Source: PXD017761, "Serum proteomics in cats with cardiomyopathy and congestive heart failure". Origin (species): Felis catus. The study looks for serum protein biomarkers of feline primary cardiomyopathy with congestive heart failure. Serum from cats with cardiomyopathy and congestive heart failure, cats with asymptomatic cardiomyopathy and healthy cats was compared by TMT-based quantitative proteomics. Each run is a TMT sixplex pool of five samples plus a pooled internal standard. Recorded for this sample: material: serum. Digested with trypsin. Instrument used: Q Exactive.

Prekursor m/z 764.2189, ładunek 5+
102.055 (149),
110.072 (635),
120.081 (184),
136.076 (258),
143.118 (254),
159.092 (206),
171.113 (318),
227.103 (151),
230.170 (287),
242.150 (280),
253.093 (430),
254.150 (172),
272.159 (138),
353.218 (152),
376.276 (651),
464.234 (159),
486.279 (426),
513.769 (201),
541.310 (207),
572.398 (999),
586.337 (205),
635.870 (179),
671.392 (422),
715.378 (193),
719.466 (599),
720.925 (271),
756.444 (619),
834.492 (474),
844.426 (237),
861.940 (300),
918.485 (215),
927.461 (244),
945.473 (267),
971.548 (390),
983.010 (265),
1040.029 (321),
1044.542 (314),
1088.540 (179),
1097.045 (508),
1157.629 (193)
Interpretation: [TMT6plex]-LENEETVLLEAHDLENNIAVAVTVHDFPVK[TMT6plex]
Chance of being right: 0.99
Modifications: a TMT 6/10/11-plex tag on the N-terminus and a TMT 6/10/11-plex tag on K30
Molecular formula: C165[13C]8H276N40[15N]2O54
Bond coverage: 20 of 29
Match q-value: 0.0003
Organism: Felis catus
Residues whose order the peaks leave open: L1-N3, L9-D13, V22-V24, P28-V29
Identified fragments: 376.276 -> y(1), 572.398 -> y(3), 719.466 -> y(4), 834.492 -> y(5), 971.548 -> y(6), 486.279 -> y(6)(2+), 635.870 -> y(9)(2+), 671.392 -> y(10)(2+), 720.925 -> y(11)(2+), 756.444 -> y(12)(2+), 586.337 -> b(3), 715.378 -> b(4), 844.426 -> b(5), 945.473 -> b(6), 1044.542 -> b(7), 1157.629 -> b(8), 861.940 -> b(13)(2+), 918.485 -> b(14)(2+), 983.010 -> b(15)(2+), 1040.029 -> b(16)(2+), 1097.045 -> b(17)(2+), 927.461 -> b(6)-H2O, 1088.540 -> b(17)-NH3(2+), 143.118 -> int(AV-CO), 171.113 -> int(AV), 242.150 -> int(AVA), 253.093 -> int(HD), 254.150 -> int(AVT-H2O), 272.159 -> int(AVT), 102.055 -> imm(E), 110.072 -> imm(H), 120.081 -> imm(F), 230.170 -> tag ion